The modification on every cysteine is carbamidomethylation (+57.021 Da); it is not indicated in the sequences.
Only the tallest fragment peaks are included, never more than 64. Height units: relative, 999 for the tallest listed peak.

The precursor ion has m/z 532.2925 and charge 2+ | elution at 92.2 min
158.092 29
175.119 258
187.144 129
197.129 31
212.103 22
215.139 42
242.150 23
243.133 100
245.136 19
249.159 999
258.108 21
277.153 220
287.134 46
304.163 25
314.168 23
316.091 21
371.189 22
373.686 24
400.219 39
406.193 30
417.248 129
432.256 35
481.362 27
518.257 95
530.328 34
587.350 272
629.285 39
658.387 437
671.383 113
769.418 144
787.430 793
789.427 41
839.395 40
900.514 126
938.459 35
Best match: YLEAGIIER
Confidence: 0.99
Molecular formula: C48H78N12O15 | Calculated monoisotopic mass: 1062.5710 Da | Share of listed intensity explained: 85% | Cleavages seen: 8 of 8 | Source protein: Glutamate dehydrogenase (gdhA, Q9HVJ7) | Position in protein: 43-51 | Protein's organism: Pseudomonas aeruginosa | Measured neutral mass: 1062.570 Da | Cleavage: one end was not made by the enzyme | Residues whose order the peaks leave open: none
Interpreted peaks: a2 = 249.159 | y7 = 787.430 | y6 = 658.387 | y5 = 587.350 | y1 = 175.119 | b2 = 277.153 | y7-18 = 769.418 | y3 = 417.248 | y8 = 900.514 | internal LE = 243.133 | y2-17 = 287.134 | internal LE-28 = 215.139 | y3-17 = 400.219 | y4 = 530.328 | b3 = 406.193 | y1-17 = 158.092 | y2 = 304.163 | internal LEA = 314.168 | internal AGI = 242.150 | internal LEAG = 371.189 | internal EAG = 258.108

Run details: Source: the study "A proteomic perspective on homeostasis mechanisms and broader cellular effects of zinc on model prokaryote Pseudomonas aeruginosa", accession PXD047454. The sample originates from Pseudomonas aeruginosa PAO1. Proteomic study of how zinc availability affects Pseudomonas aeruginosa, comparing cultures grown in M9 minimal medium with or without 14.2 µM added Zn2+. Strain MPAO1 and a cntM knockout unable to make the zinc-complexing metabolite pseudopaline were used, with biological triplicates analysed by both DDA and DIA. Sample conditions: material: cells; medium: M9 minimal medium; time: 16 h (mid-log phase). Protease used: trypsin. Note that the instrument was Q Exactive.